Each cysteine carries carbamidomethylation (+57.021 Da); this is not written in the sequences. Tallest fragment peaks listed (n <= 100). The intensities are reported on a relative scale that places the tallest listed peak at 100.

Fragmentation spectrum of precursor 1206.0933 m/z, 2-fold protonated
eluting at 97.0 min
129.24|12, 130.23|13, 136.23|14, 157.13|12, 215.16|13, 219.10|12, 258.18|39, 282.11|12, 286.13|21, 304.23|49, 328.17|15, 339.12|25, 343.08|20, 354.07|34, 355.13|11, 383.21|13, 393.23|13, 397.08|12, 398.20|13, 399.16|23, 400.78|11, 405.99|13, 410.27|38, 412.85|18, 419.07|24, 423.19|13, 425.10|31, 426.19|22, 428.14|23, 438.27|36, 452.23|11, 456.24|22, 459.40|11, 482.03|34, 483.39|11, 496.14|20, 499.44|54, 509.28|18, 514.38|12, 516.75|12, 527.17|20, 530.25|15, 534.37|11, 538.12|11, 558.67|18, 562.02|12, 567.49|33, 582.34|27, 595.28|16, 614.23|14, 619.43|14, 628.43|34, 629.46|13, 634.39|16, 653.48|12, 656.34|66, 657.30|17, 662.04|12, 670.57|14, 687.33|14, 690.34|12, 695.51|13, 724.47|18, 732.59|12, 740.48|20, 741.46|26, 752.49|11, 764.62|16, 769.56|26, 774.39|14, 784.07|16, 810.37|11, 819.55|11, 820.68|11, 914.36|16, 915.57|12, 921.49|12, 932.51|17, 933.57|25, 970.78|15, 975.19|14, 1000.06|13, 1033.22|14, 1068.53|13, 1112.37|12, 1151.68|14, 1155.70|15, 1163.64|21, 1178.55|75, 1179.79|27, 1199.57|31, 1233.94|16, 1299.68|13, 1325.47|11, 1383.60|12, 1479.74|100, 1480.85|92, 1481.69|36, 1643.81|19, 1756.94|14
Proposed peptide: AEGLGVEIYPGFPASEVLYDER (secure, 99%)
Modified residues: none
Calculated monoisotopic mass: 2410.1693 Da
Share of listed intensity explained: 37%
Bonds covered: 10 of 21
Peak labels:
y2	304.23
y3	419.07
y4	582.34
y10	1178.55
y13	1479.74
y13++	740.48
b3	258.18
b5	428.14
b6	527.17
b7	656.34
b8	769.56
b9	932.51
y1-H2O	157.13
y2-H2O	286.13
b5-H2O	410.27
b6-H2O	509.28
b11-H2O	1068.53
a7	628.43
a8	741.46
immonium Y	136.23
b7 13C	657.30
y13 13C	1480.85

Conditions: The sample material stems from Methylorubrum extorquens PA1. Sample details: strain: PA1; material: bacterial cells. Digestion: trypsin. Fragmentation was carried out by HCD, with Orbitrap Fusion as the instrument. Expect fragment mass errors of up to 0.5 m/z.